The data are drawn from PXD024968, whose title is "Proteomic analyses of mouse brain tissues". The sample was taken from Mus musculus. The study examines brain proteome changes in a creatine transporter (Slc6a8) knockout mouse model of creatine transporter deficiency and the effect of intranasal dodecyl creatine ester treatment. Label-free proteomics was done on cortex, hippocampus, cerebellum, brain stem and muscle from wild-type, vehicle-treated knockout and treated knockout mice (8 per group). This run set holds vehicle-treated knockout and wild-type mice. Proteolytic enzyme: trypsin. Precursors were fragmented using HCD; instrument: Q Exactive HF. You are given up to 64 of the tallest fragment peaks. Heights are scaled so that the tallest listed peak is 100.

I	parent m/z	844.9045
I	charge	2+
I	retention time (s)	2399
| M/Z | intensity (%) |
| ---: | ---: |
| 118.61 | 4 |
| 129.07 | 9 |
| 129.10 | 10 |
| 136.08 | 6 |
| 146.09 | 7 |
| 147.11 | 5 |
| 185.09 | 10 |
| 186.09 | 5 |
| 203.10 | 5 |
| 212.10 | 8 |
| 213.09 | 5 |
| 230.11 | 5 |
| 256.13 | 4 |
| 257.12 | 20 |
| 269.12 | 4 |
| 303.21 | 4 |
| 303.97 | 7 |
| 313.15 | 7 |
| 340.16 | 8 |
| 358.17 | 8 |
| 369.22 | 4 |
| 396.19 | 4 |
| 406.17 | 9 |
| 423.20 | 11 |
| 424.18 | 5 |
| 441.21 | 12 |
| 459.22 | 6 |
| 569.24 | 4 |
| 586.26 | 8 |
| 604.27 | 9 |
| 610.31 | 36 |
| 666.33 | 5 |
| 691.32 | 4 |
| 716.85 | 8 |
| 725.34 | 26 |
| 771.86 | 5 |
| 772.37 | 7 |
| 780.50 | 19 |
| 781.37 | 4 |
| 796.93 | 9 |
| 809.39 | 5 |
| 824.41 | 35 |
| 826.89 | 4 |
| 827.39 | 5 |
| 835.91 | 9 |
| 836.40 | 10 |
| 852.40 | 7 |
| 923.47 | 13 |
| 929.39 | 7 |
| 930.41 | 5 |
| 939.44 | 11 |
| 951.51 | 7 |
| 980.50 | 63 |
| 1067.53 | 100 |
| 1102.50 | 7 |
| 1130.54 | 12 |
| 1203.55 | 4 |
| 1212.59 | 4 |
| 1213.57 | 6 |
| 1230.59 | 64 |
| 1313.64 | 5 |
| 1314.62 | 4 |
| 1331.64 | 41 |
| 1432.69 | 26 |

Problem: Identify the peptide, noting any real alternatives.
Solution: AGQTTYSGVVDC(+57.02)FRK
Confidence: secure, 99%

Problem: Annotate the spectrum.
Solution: b(2) (129.07) | y(1)-H2O (129.10) | immonium Y (136.08) | y(1) (147.11) | int. TT-H2O (185.09) | int. GQ (186.09) | int. TT (203.10) | int. QT-H2O (212.10) | int. QT (230.11) | b(3) (257.12) | y(2) (303.21) | b(4)-H2O (340.16) | b(4) (358.17) | b(5)-H2O (441.21) | b(5) (459.22) | b(6)-H2O (604.27) | y(4) (610.31) | y(11)^2 (666.33) | y(12)^2 (716.85) | y(5) (725.34) | y(13)-NH3^2 (772.37) | y(14)^2 (809.39) | y(6) (824.41) | p-H2O^2 (835.91) | p-NH3^2 (836.40) | y(7) (923.47) | y(8) (980.50) | y(9) (1067.53) | y(10)-H2O (1212.59) | y(10)-NH3 (1213.57) | y(10) (1230.59) | y(11)-H2O (1313.64) | y(11)-NH3 (1314.62) | y(11) (1331.64) | y(12) (1432.69)

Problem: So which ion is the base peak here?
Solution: It is y(9) at m/z 1067.53: the last 9 residues (SGVVDCFRK), charge 1+.